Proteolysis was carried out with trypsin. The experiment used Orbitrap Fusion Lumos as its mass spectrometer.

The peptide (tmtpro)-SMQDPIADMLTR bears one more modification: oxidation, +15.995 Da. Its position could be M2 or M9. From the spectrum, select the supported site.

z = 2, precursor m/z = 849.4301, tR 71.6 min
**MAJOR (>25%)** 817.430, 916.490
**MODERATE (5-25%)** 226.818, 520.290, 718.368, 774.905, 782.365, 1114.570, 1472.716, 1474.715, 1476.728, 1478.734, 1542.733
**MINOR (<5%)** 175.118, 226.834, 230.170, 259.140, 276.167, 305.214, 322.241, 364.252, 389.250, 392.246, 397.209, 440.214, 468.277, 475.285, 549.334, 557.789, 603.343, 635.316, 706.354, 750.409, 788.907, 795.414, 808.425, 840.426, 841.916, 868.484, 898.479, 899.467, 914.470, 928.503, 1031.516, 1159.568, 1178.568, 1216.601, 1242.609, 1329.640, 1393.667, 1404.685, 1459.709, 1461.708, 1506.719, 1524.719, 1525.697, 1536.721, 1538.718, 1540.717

The ion evidence from y4 at 520.290, b4 at 782.365 and y8 at 916.490 matches a modified M2 and not a modification on M9. Site assignment: M2 ((tmtpro)-SM(ox)QDPIADMLTR).

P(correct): 0.99
Matched peaks: 175.118 -> y1, 259.140 -> y2-NH3, 276.167 -> y2, 305.214 -> tag ion, 364.252 -> a1, 389.250 -> y3, 392.246 -> b1, 397.209 -> internal DPIA, 475.285 -> b2-CH4SO, 520.290 -> y4, 603.343 -> b3-CH4SO, 635.316 -> y5, 706.354 -> y6, 718.368 -> b4-CH4SO, 782.365 -> b4, 817.430 -> precursor-CH4SO^2, 840.426 -> precursor-H2O^2, 898.479 -> y8-H2O, 899.467 -> y8-NH3, 916.490 -> y8, 928.503 -> b6-CH4SO, 1031.516 -> y9, 1114.570 -> b8-CH4SO, 1159.568 -> y10, 1178.568 -> b8, 1242.609 -> y11-CH4SO, 1404.685 -> b10-H2O, 1506.719 -> b11-NH3